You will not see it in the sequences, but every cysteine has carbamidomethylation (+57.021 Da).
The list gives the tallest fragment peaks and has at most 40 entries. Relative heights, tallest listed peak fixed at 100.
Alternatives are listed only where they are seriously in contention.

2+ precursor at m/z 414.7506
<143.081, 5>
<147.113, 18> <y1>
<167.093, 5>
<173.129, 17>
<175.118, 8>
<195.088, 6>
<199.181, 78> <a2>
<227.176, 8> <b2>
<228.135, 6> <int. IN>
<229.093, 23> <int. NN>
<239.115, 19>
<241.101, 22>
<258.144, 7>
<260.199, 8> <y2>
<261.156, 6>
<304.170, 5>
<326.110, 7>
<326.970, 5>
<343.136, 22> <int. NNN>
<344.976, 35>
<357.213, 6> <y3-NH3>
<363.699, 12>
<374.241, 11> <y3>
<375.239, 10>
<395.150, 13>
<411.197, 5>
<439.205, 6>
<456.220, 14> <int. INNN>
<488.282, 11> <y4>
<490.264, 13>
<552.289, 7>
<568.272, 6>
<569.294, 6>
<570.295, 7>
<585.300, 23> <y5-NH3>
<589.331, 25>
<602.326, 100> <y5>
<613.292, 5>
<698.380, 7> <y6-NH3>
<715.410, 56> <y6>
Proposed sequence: IINNNLK
How sure: 99%
Molecular formula: C36H65N11O11
Calculated mass: 827.4865 Da
Cleavages seen: 6 of 6
Taxon: Mus musculus

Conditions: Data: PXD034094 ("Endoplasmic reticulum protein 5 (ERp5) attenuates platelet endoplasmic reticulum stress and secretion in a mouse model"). Sample species: Mus musculus. Washed mouse platelets stimulated with thrombin (0.5 U/ml, 5 min); releasate and pellet lysed in SDC, reduced, alkylated, trypsin-digested, StageTip cleanup; nanoLC C18 50 cm, 70 min gradient, Orbitrap DDA top-20 HCD. Conditions of this sample: genotype: wild type; material: platelet releasate; treatment: thrombin 0.5 U/ml; time: 5 min; sex: male. Proteolytic enzyme: trypsin. Note that the data were acquired on Q Exactive HF with HCD fragmentation.